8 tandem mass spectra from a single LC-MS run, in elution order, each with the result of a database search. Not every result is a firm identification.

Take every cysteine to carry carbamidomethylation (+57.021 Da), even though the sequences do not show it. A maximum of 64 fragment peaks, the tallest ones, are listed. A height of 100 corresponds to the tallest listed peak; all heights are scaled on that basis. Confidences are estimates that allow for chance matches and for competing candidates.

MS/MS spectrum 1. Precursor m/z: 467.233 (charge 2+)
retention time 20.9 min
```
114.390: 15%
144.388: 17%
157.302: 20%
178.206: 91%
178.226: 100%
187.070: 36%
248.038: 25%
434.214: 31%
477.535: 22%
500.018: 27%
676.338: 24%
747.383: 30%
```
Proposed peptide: DAAK(gg)VCR - unlikely
Fragment matches:
mz,ion
187.070,b2+
434.214,y3+
747.383,y5+

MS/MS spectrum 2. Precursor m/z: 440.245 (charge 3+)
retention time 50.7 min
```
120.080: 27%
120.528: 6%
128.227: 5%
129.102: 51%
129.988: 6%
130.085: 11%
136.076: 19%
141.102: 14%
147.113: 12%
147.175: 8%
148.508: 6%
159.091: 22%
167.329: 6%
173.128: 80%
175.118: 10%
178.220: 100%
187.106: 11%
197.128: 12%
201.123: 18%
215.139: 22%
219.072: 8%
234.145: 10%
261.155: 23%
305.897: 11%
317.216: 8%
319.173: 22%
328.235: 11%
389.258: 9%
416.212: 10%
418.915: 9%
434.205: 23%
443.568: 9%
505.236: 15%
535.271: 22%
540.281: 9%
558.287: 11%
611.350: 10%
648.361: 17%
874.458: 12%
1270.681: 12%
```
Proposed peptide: DSK(gg)LILTEASK - probable
Monoisotopic mass: 1317.7140 Da
Cleavages seen: 5 of 10
Order not fixed by the main ion series: D1-L4, T7-A9
Fragment matches:
mz,ion
129.102,y1-H2O+
535.271,y5+
648.361,y6+
147.113,y1+
130.085,y1-NH3+
558.287,b4+
234.145,y2+
416.212,y4-H2O+
540.281,b4-H2O+

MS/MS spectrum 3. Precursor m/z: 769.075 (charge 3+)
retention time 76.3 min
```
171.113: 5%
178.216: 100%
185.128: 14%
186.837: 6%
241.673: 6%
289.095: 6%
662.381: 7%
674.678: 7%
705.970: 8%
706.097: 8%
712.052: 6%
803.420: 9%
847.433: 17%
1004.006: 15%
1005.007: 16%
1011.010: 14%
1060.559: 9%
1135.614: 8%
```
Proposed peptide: IGALEKQK(gg)EYIACLRNER - unlikely / IGALEK(gg)QKEYIACLRNER - unlikely
Positional isomers that this scan does not fully resolve.
Fragment matches (first sequence):
mz,ion
847.433,y6+
171.113,b2+

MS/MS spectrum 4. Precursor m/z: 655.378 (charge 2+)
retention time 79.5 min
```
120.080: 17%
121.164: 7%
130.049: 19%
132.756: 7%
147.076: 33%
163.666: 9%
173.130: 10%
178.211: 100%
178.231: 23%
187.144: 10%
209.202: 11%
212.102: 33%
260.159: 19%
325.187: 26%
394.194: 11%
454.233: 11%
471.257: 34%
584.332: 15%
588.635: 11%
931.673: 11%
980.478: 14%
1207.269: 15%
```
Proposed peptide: no confident match

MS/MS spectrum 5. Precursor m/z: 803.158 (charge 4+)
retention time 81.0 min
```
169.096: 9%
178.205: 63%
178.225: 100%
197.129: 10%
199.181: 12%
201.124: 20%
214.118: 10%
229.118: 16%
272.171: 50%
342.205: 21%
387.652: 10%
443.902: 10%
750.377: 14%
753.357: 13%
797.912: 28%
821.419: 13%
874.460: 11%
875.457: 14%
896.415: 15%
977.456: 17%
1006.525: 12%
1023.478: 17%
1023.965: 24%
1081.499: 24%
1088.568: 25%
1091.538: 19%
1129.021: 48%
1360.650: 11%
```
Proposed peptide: TAVNVLLK(gg)PNPLDQTCIHPESYDIAMR - possible
Fragment matches:
mz,ion
1129.021,y19++
1081.499,y9+
1023.478,y17++
1360.650,b23++

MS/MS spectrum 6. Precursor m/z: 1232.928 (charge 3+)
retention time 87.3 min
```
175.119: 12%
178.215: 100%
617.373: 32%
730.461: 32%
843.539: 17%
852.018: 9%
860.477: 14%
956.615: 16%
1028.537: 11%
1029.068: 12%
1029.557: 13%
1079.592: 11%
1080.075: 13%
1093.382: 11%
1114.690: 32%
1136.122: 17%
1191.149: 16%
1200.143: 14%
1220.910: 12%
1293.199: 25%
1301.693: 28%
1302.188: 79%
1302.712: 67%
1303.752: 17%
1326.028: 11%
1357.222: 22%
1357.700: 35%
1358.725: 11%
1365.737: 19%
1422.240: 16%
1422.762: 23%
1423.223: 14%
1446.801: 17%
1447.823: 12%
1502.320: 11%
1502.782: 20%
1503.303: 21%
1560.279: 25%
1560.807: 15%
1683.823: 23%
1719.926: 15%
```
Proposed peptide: no confident match

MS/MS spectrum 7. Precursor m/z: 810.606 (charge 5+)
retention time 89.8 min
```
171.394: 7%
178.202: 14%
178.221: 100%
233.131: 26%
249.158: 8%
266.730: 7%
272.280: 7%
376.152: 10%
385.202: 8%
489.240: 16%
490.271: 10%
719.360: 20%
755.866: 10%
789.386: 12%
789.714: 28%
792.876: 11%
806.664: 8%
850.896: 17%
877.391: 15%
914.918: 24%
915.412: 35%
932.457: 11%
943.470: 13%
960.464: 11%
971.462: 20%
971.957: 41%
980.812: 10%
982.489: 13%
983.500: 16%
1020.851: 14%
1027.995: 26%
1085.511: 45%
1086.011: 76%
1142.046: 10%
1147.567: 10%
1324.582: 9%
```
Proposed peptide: no peptide assigned

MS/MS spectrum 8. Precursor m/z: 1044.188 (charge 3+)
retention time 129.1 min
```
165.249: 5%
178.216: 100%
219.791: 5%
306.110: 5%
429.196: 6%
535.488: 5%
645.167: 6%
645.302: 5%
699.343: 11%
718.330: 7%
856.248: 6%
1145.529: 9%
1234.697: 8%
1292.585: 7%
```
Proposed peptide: AFGTCVSHVCAVFIFYVPFIGLSM(ox)VHR - possible
Fragment matches:
mz,ion
645.302,y5+

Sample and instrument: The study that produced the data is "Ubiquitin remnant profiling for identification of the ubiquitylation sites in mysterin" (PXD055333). The sample material stems from Homo sapiens. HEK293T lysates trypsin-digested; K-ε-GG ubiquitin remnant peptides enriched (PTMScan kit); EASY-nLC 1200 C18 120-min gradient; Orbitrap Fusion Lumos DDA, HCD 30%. Recorded for this sample: strain: HEK293T; material: cells; genotype: mysterin RING finger mutant (H4014N) overexpression; extract: K-ε-GG ubiquitin remnant peptide enrichment. The peptides come from proteins digested with trypsin. Fragmentation was carried out by HCD, with Orbitrap Fusion Lumos as the instrument.